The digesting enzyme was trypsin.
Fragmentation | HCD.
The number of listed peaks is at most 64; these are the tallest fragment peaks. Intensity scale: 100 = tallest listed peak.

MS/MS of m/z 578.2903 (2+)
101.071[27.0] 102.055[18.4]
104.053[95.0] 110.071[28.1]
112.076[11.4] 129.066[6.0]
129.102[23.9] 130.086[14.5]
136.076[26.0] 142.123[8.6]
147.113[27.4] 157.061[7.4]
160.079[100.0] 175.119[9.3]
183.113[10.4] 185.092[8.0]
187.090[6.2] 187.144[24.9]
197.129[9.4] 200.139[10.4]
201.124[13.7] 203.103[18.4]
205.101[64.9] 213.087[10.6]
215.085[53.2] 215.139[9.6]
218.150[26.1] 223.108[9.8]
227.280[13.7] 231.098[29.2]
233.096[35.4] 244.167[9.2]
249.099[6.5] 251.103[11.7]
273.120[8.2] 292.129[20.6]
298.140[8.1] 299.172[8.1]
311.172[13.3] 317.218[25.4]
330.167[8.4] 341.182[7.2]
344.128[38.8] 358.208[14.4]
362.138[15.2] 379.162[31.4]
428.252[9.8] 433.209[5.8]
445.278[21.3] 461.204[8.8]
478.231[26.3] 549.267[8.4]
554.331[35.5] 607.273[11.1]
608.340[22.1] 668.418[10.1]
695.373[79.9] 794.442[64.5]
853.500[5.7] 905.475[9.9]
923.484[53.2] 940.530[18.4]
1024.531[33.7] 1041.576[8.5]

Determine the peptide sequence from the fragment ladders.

For the precursor at m/z 578.2903 in charge state 2+, the neutral mass is 1154.566 Da.

Starting from water plus a proton (19.018), the y series reads from the C-terminus:
y1 147.113: +128.095 = K
y2 218.150: +71.037 = A
y3 317.218: +99.068 = V
y4 445.278: +128.060 = Q
y5 608.340: +163.062 = Y
y6 695.373: +87.033 = S
y7 794.442: +99.069 = V
y8 923.484: +129.042 = E
y9 1024.531: +101.047 = T
Mass difference, last y ion to MH+: 131.04 = M

Here is the b series, read from the N-terminus and starting from a proton (1.007):
b2 233.096: +232.089 = possibly M + T (order not shown)
b3 362.138: +129.042 = E
b4 461.204: +99.066 = V

Result: MTEVSYQVAK, 1154.564 Da (calculated).

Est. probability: 99%
Marked peaks: 101.07 (Q immonium), 102.06 (E immonium), 104.05 (M immonium), 129.10 (y1-H2O), 130.09 (y1-NH3), 136.08 (Y immonium), 147.11 (y1), 200.14 (y2-H2O), 201.12 (y2-NH3), 203.10 (int. TE-CO), 205.10 (a2), 213.09 (int. TE-H2O), 215.09 (b2-H2O), 218.15 (y2), 223.11 (int. SY-CO), 231.10 (int. TE), 233.10 (b2), 251.10 (int. SY), 292.13 (int. YQ), 299.17 (int. QVA), 317.22 (y3), 330.17 (int. TEV), 344.13 (b3-H2O), 362.14 (b3), 379.16 (int. SYQ), 428.25 (y4-NH3), 433.21 (a4), 445.28 (y4), 461.20 (b4), 478.23 (int. VSYQ), 608.34 (y5), 695.37 (y6), 794.44 (y7), 905.48 (y8-H2O), 923.48 (y8), 1024.53 (y9)